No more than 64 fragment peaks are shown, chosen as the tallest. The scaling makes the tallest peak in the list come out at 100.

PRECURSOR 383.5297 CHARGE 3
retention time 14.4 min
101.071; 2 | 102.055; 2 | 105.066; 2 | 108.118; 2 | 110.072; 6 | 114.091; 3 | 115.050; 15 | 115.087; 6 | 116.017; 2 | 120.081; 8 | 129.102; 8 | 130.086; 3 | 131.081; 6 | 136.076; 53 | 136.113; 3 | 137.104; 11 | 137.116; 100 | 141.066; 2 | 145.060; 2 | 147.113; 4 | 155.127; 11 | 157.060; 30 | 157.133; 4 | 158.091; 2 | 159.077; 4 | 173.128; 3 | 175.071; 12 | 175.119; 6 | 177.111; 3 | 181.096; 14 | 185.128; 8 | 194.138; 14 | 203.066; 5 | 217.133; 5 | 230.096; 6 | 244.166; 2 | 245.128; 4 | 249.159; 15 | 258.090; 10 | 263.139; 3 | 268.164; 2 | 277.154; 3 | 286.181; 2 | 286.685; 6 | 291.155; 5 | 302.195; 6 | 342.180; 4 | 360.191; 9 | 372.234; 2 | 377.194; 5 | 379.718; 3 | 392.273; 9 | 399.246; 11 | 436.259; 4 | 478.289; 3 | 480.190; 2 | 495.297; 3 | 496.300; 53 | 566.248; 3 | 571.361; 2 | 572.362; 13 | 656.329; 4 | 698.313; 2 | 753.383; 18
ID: SDGK[Label:13C(6)15N(2)]PC[Carbamidomethyl]PPFK[Label:13C(6)15N(2)] 0.99
PTMs: a heavy SILAC label on K4, carbamidomethylation on C6 and a heavy SILAC label on K10
Calculated mass: 1147.5667 Da
Precursor error: +0.5 ppm
Explained intensity: 42%
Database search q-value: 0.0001
Protein match: Replication factor C subunit 4 (RFC4, P35249)
Residues: 136-145
Species: Homo sapiens
Observed mass: 1147.567 Da
Ions assigned: 137.116 y1-H2O, 496.300 y4, 753.383 y6, 175.071 a2, 399.246 y3, 155.127 y1, 120.081 F immonium, 302.195 y2, 377.194 y6^2, 203.066 b2, 342.180 internal PPF, 656.329 y5, 478.289 y4-H2O

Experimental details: The sample was sourced from Homo sapiens. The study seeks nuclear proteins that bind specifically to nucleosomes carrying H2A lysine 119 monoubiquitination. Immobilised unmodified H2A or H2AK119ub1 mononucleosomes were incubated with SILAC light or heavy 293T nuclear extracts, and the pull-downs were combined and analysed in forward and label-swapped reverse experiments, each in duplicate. Sample conditions: strain: HEK293T; material: nuclear extract pull-down; extract: mononucleosome pull-down, in-gel digest; bait: H2AK119ub1 mononucleosome and unmodified H2A mononucleosome mixed. Proteolysis: trypsin. Instrument = Q Exactive; fragmentation = HCD.